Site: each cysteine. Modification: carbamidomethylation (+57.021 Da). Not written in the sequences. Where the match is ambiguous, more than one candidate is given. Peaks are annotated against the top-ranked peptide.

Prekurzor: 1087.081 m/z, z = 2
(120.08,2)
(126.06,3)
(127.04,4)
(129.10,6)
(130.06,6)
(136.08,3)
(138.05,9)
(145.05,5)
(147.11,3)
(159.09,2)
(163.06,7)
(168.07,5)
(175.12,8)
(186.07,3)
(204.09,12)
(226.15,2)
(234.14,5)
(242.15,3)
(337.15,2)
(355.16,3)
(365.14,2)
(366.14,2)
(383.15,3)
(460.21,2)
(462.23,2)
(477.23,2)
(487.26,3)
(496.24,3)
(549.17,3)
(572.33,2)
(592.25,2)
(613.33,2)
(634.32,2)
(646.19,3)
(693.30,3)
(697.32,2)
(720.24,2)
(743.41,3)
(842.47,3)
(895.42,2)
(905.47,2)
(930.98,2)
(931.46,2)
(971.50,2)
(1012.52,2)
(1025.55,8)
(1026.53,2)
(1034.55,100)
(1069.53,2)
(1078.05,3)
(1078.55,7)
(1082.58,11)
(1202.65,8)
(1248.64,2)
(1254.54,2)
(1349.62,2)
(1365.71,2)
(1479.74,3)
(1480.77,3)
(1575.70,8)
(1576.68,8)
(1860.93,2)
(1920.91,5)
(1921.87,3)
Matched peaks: 175.12 y1; 1202.65 y11; 1078.55 precursor-NH3^2; 487.26 y4; 1078.05 precursor-H2O^2; 136.08 Imm-Y; 1479.74 y13; 120.08 Imm-F; 226.15 b2; 634.32 y5; 930.98 y17^2; 1365.71 y12; 905.47 y8; 1860.93 y17; 971.50 b9
Best hit: KPSPGNLNYPSITAVFPTNR, high, 90%
Modifications: none; Chemical formula: C98H153N27O29; Calculated mass: 2172.1328 Da; Matched intensity: 16%; Bonds covered: 9 of 19; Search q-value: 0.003; From protein: Subtilisin-like protease SBT1.6 (SBT1.6, O49607); Position in protein: 648-667; Protein's organism: Arabidopsis thaliana; Observed mass: 2172.147 Da; Order taken from the database: K1-P2, P4-L7, P10-I12, T13-V15, P17-N19

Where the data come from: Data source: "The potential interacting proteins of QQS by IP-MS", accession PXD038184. Organism of origin: Arabidopsis thaliana. Conditions of this sample: material: anthers; time: flower stage 12-15; extract: immunoprecipitate. The proteins had been digested by trypsin. Acquisition: HCD on LTQ.